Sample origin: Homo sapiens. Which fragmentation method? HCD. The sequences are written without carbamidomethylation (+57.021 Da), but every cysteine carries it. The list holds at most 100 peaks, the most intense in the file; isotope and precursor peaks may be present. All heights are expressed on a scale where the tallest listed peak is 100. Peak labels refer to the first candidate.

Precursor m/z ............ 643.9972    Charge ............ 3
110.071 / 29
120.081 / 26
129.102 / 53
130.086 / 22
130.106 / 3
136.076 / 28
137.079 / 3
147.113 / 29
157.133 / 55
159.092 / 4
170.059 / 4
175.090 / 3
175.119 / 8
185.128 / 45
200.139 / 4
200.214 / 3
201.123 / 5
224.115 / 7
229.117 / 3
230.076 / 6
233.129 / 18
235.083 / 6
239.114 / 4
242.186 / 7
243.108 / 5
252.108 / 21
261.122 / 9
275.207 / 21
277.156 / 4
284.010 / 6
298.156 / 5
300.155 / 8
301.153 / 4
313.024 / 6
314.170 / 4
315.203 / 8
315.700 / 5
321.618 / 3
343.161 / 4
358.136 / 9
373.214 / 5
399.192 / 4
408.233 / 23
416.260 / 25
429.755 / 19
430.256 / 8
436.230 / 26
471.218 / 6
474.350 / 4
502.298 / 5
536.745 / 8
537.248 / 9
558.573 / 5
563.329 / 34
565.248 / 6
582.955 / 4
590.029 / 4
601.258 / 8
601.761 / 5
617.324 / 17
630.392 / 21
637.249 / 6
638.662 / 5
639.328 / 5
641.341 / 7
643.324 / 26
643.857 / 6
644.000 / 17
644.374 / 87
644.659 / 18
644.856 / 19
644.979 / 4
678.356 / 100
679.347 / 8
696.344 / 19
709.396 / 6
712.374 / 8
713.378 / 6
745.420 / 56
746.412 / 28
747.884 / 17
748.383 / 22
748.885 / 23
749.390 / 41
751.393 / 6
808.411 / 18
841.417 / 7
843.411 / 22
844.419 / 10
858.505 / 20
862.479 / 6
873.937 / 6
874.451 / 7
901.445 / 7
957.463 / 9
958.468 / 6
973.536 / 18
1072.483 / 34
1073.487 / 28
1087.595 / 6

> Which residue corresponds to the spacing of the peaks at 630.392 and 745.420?
A gap of 115.028 fits aspartate (D), residue mass 115.027.

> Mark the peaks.
y6 at 745.420, a2 at 157.133, y1-18 at 129.102, b2 at 185.128, y12^2+3i at 749.390, b9 at 1072.483, y1 at 147.113, imm(H) at 110.071, b9+i at 1073.487, imm(Y) at 136.076, imm(F) at 120.081, b4 at 436.230, a4 at 408.233, y12^2+2i at 748.885, b7 at 843.411, y12^2+i at 748.383, y1-17 at 130.086, int. NH at 252.108, y5 at 630.392, y2 at 275.207, y7 at 858.505, b6 at 696.344, y7^2 at 429.755, y8 at 973.536, int. PY-28 at 233.129, prec^3 at 644.000, y12^2 at 747.884, b7+i at 844.419, int. DNQ at 358.136, b8 at 957.463, b9^2+i at 537.248, int. PY at 261.122, b9^2 at 536.745, y7^2+i at 430.256, int. IK at 242.186, int. NH-28 at 224.115, int. LDNQ at 471.218, b8+i at 958.468, int. ND at 230.076, int. NQ at 243.108, int. DL-28 at 201.123, y5^2 at 315.700, y6^2 at 373.214, int. NDL at 343.161, y1-18+i at 130.106, int. DL at 229.117, imm(Y)+i at 137.079

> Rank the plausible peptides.
* ALNHPYFNDLDNQIKK 99%